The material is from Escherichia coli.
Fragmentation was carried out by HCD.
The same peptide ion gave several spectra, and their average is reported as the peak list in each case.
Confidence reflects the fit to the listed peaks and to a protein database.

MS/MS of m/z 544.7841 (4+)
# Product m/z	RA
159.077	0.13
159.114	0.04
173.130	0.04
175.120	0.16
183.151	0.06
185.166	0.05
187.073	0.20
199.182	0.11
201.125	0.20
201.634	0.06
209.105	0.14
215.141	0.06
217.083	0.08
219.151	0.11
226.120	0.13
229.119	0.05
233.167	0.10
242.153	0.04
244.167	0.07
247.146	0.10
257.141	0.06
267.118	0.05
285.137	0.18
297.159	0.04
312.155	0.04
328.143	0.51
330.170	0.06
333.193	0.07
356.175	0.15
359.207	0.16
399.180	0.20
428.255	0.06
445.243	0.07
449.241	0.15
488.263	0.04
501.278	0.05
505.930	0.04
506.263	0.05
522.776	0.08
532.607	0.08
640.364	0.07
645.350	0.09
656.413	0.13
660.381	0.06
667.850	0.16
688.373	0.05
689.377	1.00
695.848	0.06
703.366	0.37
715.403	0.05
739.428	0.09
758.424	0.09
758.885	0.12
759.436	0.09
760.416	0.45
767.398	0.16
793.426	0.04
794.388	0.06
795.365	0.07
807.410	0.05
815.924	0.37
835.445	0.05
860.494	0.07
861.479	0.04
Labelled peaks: 159.077 is a2; 175.120 is y1; 187.073 is b2; 201.634 is y3^2; 297.159 is internal-PQA; 501.278 is y8^2; 667.850 is y11^2; 703.366 is y12^2; 758.885 is y13-NH3^2; 767.398 is y13^2; 807.410 is y14-NH3^2; 815.924 is y14^2
What it could be:
#1 GEVFLPQAGFEKINEDARR [very likely, 90%]
PTMs: none; Formula: C96H150N28O30; Monoisotopic mass: 2175.1073 Da; Share of listed intensity explained: 24%